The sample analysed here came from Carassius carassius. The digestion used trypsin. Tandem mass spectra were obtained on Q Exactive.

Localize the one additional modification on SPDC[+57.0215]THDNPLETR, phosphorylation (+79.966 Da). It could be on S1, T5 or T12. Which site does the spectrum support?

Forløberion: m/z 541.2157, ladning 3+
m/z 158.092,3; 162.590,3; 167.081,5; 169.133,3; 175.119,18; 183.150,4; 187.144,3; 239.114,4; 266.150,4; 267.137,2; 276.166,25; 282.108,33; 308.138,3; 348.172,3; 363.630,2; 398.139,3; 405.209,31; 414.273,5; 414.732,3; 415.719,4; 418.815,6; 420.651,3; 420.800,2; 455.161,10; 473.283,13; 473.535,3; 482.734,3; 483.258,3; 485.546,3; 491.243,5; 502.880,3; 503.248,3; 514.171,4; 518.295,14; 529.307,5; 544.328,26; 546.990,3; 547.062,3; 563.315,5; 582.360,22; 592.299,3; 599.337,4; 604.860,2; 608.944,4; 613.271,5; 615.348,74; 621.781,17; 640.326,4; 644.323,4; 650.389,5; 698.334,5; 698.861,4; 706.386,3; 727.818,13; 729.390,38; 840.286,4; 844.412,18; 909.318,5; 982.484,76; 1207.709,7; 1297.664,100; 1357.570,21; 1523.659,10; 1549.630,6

The modification is located at S1, i.e. S[+79.9663]PDC[+57.0215]THDNPLETR. S1, not T5, is consistent with y10++ at 621.781, y12++ at 727.818 and y11 at 1357.570. A modification at S1 accounts for y3 at 405.209, y5 at 615.348 and y6 at 729.390, whereas one at T12 does not.

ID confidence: secure, 99%
Peak labels:
ion	m/z
y1-NH3	158.092
b2-H3PO4	167.081
y1	175.119
int TH	239.114
y2	276.166
b3-H3PO4	282.108
b7-H3PO4++	398.139
y3	405.209
b8-H3PO4++	455.161
y8-NH3++	482.734
y12+++	485.546
y8++	491.243
int DC[+57.0215]TH	514.171
y4	518.295
y10-NH3++	613.271
y5	615.348
y10++	621.781
y12++	727.818
y6	729.390
y7	844.412
b8-H3PO4	909.318
y11	1357.570